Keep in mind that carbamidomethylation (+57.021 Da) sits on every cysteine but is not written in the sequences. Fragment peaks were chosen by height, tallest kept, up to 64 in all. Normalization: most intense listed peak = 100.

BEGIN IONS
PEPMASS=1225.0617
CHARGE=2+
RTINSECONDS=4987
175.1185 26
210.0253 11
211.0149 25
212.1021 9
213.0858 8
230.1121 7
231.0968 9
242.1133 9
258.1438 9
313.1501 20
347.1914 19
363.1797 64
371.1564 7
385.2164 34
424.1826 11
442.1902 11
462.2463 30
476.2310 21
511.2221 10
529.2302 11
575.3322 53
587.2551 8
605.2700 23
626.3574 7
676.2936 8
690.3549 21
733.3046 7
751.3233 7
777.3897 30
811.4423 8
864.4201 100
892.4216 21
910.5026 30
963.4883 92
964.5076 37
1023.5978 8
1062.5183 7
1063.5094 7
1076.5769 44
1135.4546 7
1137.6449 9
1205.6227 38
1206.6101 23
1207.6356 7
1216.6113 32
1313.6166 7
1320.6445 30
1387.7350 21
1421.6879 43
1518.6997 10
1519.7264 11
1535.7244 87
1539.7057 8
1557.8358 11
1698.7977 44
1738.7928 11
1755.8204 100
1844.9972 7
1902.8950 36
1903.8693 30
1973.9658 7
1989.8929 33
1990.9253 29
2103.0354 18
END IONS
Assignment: ASATESFGYNTDEIVSSDIVGMR
Confidence: near certain
Close rivals: none in contention
Molecular formula: C103H161N27O40S
Theoretical neutral mass: 2448.1115 Da
Backbone bonds with an ion: 18 of 22
Residues the ladder does not order: A1-A3, T4-E5, G21-M22
Fragment annotation: {"175.1185": "y1", "363.1797": "y3", "462.2463": "y4", "575.3322": "y5", "690.3549": "y6", "777.3897": "y7", "864.4201": "y8", "963.4883": "y9", "1076.5769": "y10", "1205.6227": "y11", "1320.6445": "y12", "1421.6879": "y13", "1535.7244": "y14", "1698.7977": "y15", "1755.8204": "y16", "1902.8950": "y17", "1989.8929": "y18", "230.1121": "b3", "751.3233": "b8", "1518.6997": "y14-NH3", "1738.7928": "y16-NH3", "212.1021": "b3-H2O", "313.1501": "b4-H2O", "442.1902": "b5-H2O", "529.2302": "b6-H2O", "676.2936": "b7-H2O", "733.3046": "b8-H2O", "213.0858": "internal TE-H2O", "231.0968": "internal TE"}

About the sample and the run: The sample was digested using trypsin. Spectrometer: Q Exactive HF.